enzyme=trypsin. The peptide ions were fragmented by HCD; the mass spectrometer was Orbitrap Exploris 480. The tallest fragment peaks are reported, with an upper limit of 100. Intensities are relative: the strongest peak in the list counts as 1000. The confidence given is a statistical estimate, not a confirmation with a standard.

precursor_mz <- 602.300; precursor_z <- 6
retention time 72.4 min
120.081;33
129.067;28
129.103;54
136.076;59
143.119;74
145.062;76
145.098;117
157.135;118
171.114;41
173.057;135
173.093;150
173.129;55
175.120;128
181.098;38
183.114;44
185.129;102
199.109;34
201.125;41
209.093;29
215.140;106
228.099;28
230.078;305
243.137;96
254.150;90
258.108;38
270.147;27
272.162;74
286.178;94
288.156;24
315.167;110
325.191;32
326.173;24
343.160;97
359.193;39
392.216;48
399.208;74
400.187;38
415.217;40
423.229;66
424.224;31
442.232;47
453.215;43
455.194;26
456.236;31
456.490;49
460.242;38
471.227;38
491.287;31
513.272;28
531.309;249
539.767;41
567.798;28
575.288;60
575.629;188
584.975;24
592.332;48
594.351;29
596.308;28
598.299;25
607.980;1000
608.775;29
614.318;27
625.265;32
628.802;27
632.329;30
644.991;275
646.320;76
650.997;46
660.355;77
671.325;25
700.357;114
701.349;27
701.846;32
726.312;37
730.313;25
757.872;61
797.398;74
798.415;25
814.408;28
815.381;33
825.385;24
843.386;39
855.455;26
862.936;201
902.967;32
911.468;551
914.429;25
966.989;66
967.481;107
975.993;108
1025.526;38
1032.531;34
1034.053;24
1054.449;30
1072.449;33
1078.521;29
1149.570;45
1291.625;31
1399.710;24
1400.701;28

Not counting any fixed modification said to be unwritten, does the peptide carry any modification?
No, none.

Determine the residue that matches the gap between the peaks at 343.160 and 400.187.
Between the peaks lies a gap of 57.027, matching glycine (G), for which the residue mass is 57.021.

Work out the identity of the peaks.
175.120 (y1 +R) | 531.309 (y4 +PMK) | 660.355 (y5 +E) | 797.398 (y6 +H) | 399.208 (y6(2+)) | 1078.521 (y9 +GSH) | 539.767 (y9(2+)) | 1149.570 (y10 +A) | 575.288 (y10(2+)) | 1399.710 (y12 +HL) | 700.357 (y12(2+)) | 757.872 (y13(2+) +D) | 814.408 (y14(2+) +L) | 862.936 (y15(2+) +P) | 575.629 (y15(3+)) | 911.468 (y16(2+) +P) | 607.980 (y16(3+)) | 975.993 (y17(2+) +E) | 650.997 (y17(3+)) | 1032.531 (y18(2+) +I) | 173.057 (b2 +DG) | 230.078 (b3 +G) | 343.160 (b4 +L) | 400.187 (b5 +G) | 471.227 (b6 +A) | 902.967 (y16-NH3(2+)) | 966.989 (y17-H2O(2+)) | 967.481 (y17-NH3(2+)) | 453.215 (b6-H2O) | 625.265 (b8-H2O) | 726.312 (b9-H2O) | 1072.449 (b13-H2O) | 145.062 (a2) | 315.167 (a4) | 129.067 (internal GA) | 143.119 (internal GL-CO) | 145.098 (internal TA-CO) | 157.135 (internal LA-CO) | 171.114 (internal GL) | 173.093 (internal TA) | 173.129 (internal SL-CO) | 183.114 (internal SL-H2O) | 185.129 (internal LA) | 201.125 (internal SL) | 215.140 (internal IE-CO) | 243.137 (internal IE) | 254.150 (internal SLA-H2O) | 270.147 (internal SSL-H2O) | 272.162 (internal SLA) | 286.178 (internal TAI) | 288.156 (internal SSL) | 326.173 (internal PLD) | 359.193 (internal SSLA) | 423.229 (internal PPLD)

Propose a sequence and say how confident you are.
DGGLGADGTATSSLAVTAIEPPLDHLAGSHHEPMKR - 0.99

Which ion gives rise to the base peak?
The peak at m/z 607.980 belongs to y16(3+), i.e. the last 16 residues (PPLDHLAGSHHEPMKR), charge 3+.

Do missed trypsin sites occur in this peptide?
The sequence shows 1: after K35.

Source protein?
Two-component response regulator-like APRR1 (APRR1, Q9LKL2), residues 211 to 246.

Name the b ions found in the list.
b2, b3, b4, b5 and b6.